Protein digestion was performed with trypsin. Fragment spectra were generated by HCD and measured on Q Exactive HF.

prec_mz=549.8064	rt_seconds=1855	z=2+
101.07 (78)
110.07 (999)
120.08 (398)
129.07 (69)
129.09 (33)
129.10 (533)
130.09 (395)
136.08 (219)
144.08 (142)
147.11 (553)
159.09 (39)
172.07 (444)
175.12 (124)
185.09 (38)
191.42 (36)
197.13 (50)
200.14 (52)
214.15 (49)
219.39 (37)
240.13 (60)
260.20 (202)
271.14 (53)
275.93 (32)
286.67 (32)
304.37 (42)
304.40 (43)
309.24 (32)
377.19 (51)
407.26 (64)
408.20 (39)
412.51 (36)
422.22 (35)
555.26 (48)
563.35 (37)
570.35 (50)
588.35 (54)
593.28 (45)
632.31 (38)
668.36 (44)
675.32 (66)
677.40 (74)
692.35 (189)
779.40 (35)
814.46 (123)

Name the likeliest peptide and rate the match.
[Carbamyl]-QLHNGVFLK
Estimated confidence: 0.85

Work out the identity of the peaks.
[(110.07, "imm. H"), (147.11, "y1"), (129.10, "y1-H2O"), (172.07, "b1"), (120.08, "imm. F"), (130.09, "y1-NH3"), (260.20, "y2"), (692.35, "b6"), (144.08, "a1"), (814.46, "y7"), (101.07, "imm. Q"), (677.40, "y6"), (675.32, "b6-NH3"), (407.26, "y3"), (271.14, "int(NGV)"), (593.28, "b5"), (408.20, "int(HNGV)"), (563.35, "y5"), (422.22, "b3")]

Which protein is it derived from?
EF-hand domain-containing protein (PCOR1329_LOCUS48601, A0ABN9UHM9, Prorocentrum cordatum), residues 209 to 217 (shared; other genes: 3).